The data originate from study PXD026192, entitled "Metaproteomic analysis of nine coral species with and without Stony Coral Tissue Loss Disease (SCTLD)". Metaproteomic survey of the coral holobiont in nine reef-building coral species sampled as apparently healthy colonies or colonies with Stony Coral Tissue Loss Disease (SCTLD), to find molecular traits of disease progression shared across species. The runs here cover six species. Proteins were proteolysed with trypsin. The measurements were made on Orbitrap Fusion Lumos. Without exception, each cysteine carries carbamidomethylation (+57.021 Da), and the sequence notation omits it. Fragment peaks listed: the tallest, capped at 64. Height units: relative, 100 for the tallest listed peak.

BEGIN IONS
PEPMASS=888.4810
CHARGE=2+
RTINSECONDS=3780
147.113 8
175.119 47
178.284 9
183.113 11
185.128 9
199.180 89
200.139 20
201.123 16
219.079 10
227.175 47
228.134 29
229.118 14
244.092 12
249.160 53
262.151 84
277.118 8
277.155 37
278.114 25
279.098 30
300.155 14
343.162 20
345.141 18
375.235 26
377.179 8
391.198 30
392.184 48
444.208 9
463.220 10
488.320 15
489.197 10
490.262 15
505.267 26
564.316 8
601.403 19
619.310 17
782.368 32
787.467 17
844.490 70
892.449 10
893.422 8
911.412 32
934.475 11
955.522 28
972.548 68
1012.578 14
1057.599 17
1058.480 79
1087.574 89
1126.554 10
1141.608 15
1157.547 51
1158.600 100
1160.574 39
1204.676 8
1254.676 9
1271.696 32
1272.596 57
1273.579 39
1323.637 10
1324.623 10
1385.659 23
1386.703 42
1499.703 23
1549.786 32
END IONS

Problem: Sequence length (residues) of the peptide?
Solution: Residue count: 16.

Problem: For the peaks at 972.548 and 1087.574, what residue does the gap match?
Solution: Between the peaks lies a gap of 115.026, matching aspartate (D), for which the residue mass is 115.027.

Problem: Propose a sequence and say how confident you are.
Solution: LIYDLADQGGELLSLR (prob. 0.99)

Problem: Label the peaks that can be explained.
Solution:
* 1087.574 = y10
* 199.180 = a2
* 844.490 = y8
* 972.548 = y9
* 1157.547 = b11-H2O
* 392.184 = internal IYD
* 175.119 = y1
* 227.175 = b2
* 1549.786 = y14
* 1271.696 = y12
* 279.098 = internal YD
* 955.522 = y9-NH3
* 375.235 = y3
* 505.267 = b4
* 601.403 = y5
* 787.467 = y7
* 201.123 = internal LS
* 488.320 = y4
* 229.118 = internal DL
* 300.155 = internal DLA
* 244.092 = internal DQ
* 183.113 = internal LS-H2O
* 463.220 = internal YDLA
* 185.128 = internal LA
* 1254.676 = y12-NH3
Likely also present: LYNLDVFEYELDSR, charge 2, m/z 888.43; its peaks: y2 262.151, b2 277.155, y3 377.179, b3 391.198, y4 490.262, b5 619.310, y6 782.368, y7 911.412, y8 1058.480, y11 1385.659, y12 1499.703